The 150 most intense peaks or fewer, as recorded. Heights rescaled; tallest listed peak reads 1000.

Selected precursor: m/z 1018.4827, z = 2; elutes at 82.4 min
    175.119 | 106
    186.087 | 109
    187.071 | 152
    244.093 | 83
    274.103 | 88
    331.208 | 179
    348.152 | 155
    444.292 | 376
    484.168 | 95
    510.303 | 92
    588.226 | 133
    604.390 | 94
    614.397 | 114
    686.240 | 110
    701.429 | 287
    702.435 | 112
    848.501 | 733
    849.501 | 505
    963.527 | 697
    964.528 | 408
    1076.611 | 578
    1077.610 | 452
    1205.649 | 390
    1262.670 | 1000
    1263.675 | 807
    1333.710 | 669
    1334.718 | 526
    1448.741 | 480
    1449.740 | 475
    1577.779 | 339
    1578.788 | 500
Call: SGEGQEDAGELDFSGLLK[+27.9949]R [fairly high]
Mods: formylation on K18
Precursor mass error: +0.7 ppm
Backbone bonds with an ion: 14 of 18
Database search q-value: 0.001
Species: Mus musculus
Neutral mass: 2034.951 Da
Residues whose order the peaks leave open: S1-E3, G4-Q5, G15-L16
Interpreted peaks: 175.119 y1, 331.208 y2, 444.292 y3, 614.397 y5, 701.429 y6, 848.501 y7, 963.527 y8, 1076.611 y9, 1205.649 y10, 1262.670 y11, 1333.710 y12, 1448.741 y13, 1577.779 y14, 274.103 b3, 588.226 b6, 186.087 int GQ, 187.071 int GE, 244.093 int GEG, 702.435 y6 iso1, 849.501 y7 iso1, 964.528 y8 iso1, 1077.610 y9 iso1, 1263.675 y11 iso1, 1334.718 y12 iso1, 1449.740 y13 iso1, 1578.788 y14 iso1

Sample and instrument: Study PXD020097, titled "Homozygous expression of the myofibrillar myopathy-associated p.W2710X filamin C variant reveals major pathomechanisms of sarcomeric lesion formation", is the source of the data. The sample was taken from Mus musculus. The study examines homozygous knock-in mice carrying the myofibrillar myopathy-associated filamin C p.W2711X truncation to uncover mechanisms of sarcomeric lesion formation. Type I and type II fibers were laser-microdissected from soleus muscle of homozygous and wild-type mice and compared by label-free spectral-counting proteomics. Conditions of this sample: material: soleus muscle fiber sarcoplasm, laser-microdissected; extract: tryptic digest. enzyme=trypsin. For these measurements the instrument was Q Exactive.